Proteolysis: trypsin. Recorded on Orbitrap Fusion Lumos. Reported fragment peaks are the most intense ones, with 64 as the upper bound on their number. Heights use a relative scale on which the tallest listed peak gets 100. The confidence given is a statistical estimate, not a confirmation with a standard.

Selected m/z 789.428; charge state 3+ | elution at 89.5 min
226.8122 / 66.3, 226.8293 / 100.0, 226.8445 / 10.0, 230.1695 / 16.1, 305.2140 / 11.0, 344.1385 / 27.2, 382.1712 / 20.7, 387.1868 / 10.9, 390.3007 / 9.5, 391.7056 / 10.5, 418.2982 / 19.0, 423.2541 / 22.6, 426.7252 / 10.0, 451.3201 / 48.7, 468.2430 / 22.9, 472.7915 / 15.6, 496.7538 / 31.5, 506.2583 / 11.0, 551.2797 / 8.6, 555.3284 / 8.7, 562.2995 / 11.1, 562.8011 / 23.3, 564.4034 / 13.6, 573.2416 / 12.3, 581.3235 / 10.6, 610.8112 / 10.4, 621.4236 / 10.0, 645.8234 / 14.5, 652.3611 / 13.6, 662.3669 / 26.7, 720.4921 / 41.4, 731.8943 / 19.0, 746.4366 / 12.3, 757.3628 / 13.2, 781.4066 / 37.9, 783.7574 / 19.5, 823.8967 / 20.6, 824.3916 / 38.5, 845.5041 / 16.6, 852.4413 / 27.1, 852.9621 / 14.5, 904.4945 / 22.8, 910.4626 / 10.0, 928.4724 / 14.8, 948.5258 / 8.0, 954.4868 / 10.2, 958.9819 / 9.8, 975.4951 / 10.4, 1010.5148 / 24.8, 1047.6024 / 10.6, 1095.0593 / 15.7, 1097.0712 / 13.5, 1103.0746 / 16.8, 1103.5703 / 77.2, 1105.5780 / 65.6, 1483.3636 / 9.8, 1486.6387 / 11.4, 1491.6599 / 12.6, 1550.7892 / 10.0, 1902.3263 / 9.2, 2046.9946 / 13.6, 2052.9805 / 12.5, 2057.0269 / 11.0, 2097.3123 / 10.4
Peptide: [TMTpro]-LEDLESIGNSFDGVLK[TMTpro], carrying a sodium ion in place of a proton (+21.982 Da) at an undetermined site
P(correct): 0.40
Competing matches: anything else 0.60
Precursor neutral mass: 2365.262 Da
Labelled peaks:
226.8122 / 66.3 (?), 226.8293 / 100.0 (?), 226.8445 / 10.0 (?), 230.1695 / 16.1 (?), 305.2140 / 11.0 (tag ion), 344.1385 / 27.2 (?), 382.1712 / 20.7 (?), 387.1868 / 10.9 (?), 390.3007 / 9.5 (a1), 391.7056 / 10.5 (?), 418.2982 / 19.0 (b1), 423.2541 / 22.6 (?), 426.7252 / 10.0 (?), 451.3201 / 48.7 (y1), 468.2430 / 22.9 (?), 472.7915 / 15.6 (?), 496.7538 / 31.5 (?), 506.2583 / 11.0 (?), 551.2797 / 8.6 (?), 555.3284 / 8.7 (?), 562.2995 / 11.1 (?), 562.8011 / 23.3 (?), 564.4034 / 13.6 (y2), 573.2416 / 12.3 (?), 581.3235 / 10.6 (?), 610.8112 / 10.4 (?), 621.4236 / 10.0 (?), 645.8234 / 14.5 (?), 652.3611 / 13.6 (?), 662.3669 / 26.7 (b3), 720.4921 / 41.4 (y4), 731.8943 / 19.0 (y11^2), 746.4366 / 12.3 (?), 757.3628 / 13.2 (?), 781.4066 / 37.9 (?), 783.7574 / 19.5 (precursor-NH3^3), 823.8967 / 20.6 (?), 824.3916 / 38.5 (?), 845.5041 / 16.6 (?), 852.4413 / 27.1 (?), 852.9621 / 14.5 (y13^2), 904.4945 / 22.8 (b5), 910.4626 / 10.0 (y14^2), 928.4724 / 14.8 (?), 948.5258 / 8.0 (?), 954.4868 / 10.2 (?), 958.9819 / 9.8 (?), 975.4951 / 10.4 (?), 1010.5148 / 24.8 (?), 1047.6024 / 10.6 (?), 1095.0593 / 15.7 (?), 1097.0712 / 13.5 (?), 1103.0746 / 16.8 (?), 1103.5703 / 77.2 (?), 1105.5780 / 65.6 (?), 1483.3636 / 9.8 (?), 1486.6387 / 11.4 (?), 1491.6599 / 12.6 (?), 1550.7892 / 10.0 (?), 1902.3263 / 9.2 (?), 2046.9946 / 13.6 (?), 2052.9805 / 12.5 (?), 2057.0269 / 11.0 (?), 2097.3123 / 10.4 (?)